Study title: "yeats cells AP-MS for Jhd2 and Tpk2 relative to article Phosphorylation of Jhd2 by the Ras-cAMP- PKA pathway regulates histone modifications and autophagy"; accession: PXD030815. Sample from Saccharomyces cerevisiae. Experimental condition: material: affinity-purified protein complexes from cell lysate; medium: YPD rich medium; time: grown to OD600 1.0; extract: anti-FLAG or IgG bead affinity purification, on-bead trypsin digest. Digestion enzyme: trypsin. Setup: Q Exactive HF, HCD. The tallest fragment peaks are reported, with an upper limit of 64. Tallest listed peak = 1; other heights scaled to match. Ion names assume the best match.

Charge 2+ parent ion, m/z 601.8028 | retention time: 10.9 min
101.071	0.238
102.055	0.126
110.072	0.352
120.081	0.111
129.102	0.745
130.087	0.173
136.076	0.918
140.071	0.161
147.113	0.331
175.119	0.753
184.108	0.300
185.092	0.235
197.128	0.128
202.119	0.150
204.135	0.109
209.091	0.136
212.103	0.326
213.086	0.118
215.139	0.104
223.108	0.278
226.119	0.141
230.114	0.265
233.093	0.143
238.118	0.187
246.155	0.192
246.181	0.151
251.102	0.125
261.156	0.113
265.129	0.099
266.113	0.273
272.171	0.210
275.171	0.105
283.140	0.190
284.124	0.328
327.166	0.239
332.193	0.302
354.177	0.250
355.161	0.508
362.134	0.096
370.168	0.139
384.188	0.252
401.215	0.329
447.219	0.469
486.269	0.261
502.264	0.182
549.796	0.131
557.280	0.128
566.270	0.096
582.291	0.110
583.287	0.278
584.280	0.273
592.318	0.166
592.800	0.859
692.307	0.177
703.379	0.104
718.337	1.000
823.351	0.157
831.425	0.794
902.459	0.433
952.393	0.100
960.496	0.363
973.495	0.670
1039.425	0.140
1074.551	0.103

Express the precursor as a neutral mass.
1201.591 Da, the result of (m/z minus 1.00728) times 2.

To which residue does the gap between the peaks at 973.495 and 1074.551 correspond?
Spacing 101.056 -> threonine (T), residue mass 101.048.

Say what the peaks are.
{"101.071": "a1", "102.055": "E immonium", "175.119": "y1", "202.119": "a2", "212.103": "b2-H2O", "213.086": "b2-NH3", "230.114": "b2", "283.140": "b3-H2O", "284.124": "b3-NH3", "354.177": "b4-H2O", "355.161": "b4-NH3", "384.188": "y3-NH3", "401.215": "y3", "502.264": "y4", "582.291": "b6-H2O", "592.800": "p-H2O^2", "718.337": "y6", "831.425": "y7", "902.459": "y8", "973.495": "y9", "1074.551": "y10"}

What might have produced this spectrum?
QTAALDTTPER (confident, 99%)

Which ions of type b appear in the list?
b2.

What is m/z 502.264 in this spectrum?
It is y4 at m/z 502.264: the last 4 residues (TPER), charge 1+.

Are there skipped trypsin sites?
Missed sites: 0.